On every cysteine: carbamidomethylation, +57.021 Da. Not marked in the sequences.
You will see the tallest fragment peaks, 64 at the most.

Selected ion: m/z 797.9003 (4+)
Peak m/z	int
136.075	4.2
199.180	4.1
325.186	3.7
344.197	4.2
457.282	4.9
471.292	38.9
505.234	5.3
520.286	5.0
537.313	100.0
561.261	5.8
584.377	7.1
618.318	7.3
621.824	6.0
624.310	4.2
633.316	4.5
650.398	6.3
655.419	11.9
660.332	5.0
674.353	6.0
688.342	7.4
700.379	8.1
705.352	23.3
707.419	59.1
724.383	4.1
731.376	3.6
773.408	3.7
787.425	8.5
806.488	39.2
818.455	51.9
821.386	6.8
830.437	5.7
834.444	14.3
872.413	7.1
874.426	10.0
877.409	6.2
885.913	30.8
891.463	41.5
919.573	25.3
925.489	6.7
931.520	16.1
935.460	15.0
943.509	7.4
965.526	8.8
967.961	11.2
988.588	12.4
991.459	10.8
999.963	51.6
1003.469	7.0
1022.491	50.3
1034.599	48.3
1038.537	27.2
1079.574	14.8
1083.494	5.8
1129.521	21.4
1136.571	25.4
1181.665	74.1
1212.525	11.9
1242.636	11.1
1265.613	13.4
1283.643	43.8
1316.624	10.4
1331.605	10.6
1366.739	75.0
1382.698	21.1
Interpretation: M(ox)KNNAIVGNIGHFDNEIDMAGLYAIPNIK (probable)
Mods: oxidation on M1
Elemental formula: C140H222N38O43S2
Theoretical neutral mass: 3187.5794 Da
Source protein: Adenosylhomocysteinase (PPAR00522_LOCUS1099, A0A7S0UR49)
Residues: 339-367
Precursor neutral mass: 3187.572 Da
Order taken from the database: M1-I6, G8-H12, F13-N15, I17-D18, M19-A20, L22-Y23, P26-K29
Assigned peaks:
- 136.075: imm Y
- 325.186: internal-IPN
- 471.292: y4
- 584.377: y5
- 624.310: b12-H2O++
- 633.316: b12++
- 655.419: y6
- 688.342: b6
- 787.425: b7
- 821.386: b15++
- 877.409: b16-NH3++
- 885.913: b16++
- 988.588: y9
- 991.459: b18-NH3++
- 999.963: b18++
- 1022.491: y18-NH3++
- 1129.521: b21++
- 1242.636: y23-NH3++

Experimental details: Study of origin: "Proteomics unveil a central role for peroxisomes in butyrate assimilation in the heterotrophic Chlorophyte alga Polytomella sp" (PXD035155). Taxonomy: Polytomella sp. SAG 198.80. Enzyme used for proteolysis: trypsin. Measurements were performed with Q Exactive HF as the instrument.